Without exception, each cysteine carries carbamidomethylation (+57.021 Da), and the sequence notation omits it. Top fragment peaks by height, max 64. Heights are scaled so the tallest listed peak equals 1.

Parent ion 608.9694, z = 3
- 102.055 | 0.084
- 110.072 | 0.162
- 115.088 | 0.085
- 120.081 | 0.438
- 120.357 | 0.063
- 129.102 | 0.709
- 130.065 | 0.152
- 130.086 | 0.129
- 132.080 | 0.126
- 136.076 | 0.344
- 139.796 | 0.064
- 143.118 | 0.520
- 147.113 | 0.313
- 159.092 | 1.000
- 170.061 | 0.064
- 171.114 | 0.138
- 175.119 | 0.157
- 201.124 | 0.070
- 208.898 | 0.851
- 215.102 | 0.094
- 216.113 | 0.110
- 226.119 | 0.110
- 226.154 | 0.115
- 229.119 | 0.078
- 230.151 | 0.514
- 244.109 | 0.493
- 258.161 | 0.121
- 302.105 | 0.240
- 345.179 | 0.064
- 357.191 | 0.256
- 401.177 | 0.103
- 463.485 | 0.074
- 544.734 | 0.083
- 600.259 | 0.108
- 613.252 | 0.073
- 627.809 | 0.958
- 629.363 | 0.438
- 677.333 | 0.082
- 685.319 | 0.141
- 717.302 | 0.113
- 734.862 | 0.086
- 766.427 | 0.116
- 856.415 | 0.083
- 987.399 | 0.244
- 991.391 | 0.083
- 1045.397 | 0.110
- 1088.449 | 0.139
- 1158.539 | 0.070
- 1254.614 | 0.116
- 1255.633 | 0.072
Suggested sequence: IGWVDPFEDHPGQVTK, near certain, 99%
Formula: C84H121N21O25
Theoretical neutral mass: 1823.8842 Da
Mass error: +1.2 ppm
Matched intensity: 64%
Bonds covered: 8 of 15
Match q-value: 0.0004
Observed mass: 1823.886 Da
Peak annotations: 159.09 = W immonium; 627.81 = y11^2; 129.10 = y1-H2O; 143.12 = a2; 230.15 = y2-H2O; 244.11 = int GW; 629.36 = y6; 120.08 = F immonium; 147.11 = y1; 357.19 = b3; 110.07 = H immonium; 685.32 = y12^2; 171.11 = b2; 130.09 = y1-NH3; 766.43 = y7; 1254.61 = y11; 216.11 = int GW-CO; 215.10 = int VD; 734.86 = y13^2; 102.06 = E immonium; 856.42 = y15^2; 201.12 = int VT

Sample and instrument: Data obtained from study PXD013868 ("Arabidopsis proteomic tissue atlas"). Sample from Arabidopsis thaliana. Experimental condition: strain: Columbia-0; genotype: wild type. The digestion used trypsin. Spectra were acquired by HCD fragmentation; the instrument was Q Exactive HF.